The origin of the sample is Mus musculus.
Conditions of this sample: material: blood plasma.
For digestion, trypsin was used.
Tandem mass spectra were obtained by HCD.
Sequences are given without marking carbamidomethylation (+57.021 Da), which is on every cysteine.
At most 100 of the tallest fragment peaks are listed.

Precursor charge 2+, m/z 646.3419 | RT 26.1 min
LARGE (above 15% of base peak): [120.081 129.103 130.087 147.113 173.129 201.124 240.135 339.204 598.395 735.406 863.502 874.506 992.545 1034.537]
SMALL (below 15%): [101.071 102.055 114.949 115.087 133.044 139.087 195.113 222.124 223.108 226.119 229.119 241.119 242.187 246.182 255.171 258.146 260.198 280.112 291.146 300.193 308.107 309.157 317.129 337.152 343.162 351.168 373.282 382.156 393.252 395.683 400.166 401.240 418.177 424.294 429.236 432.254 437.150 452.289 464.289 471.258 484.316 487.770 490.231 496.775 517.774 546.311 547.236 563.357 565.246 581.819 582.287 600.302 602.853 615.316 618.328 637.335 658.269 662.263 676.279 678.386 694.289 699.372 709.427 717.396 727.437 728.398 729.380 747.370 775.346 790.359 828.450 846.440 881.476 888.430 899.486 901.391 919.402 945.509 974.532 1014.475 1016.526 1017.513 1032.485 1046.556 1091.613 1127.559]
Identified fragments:
Q immonium 101.071
a1 102.055
F immonium 120.081
y1-H2O 129.103
y1-NH3 130.087
C(cam) immonium 133.044
y1 147.113
PQ internal 226.119
b2-H2O 240.135
b2-NH3 241.119
y2-H2O 242.187
b2 258.146
y2 260.198
CF-CO internal 280.112
CF internal 308.107
PQL internal 339.204
y3 373.282
b3-H2O 400.166
b3 418.177
CFE internal 437.150
PQLL internal 452.289
y4-NH3 484.316
y8^2 517.774
b4-H2O 547.236
b4 565.246
y9^2 581.819
y5 598.395
p-H2O^2 637.335
b5-H2O 676.279
b5 694.289
y6-H2O 709.427
y6 727.437
y7 874.506
b7-H2O 901.391
b7 919.402
b8-H2O 1014.475
y8-H2O 1016.526
y8-NH3 1017.513
b8 1032.485
y8 1034.537
b9-H2O 1127.559
Ranked matches: {"EKCFEPQLLK": "very strong"}
Mods: only the fixed ones
Monoisotopic mass: 1290.6642 Da
Mass error: +3.9 ppm
Bonds covered: 8 of 9
Protein: Coagulation factor XII (F12, Q80YC5)
Precursor neutral mass: 1290.669 Da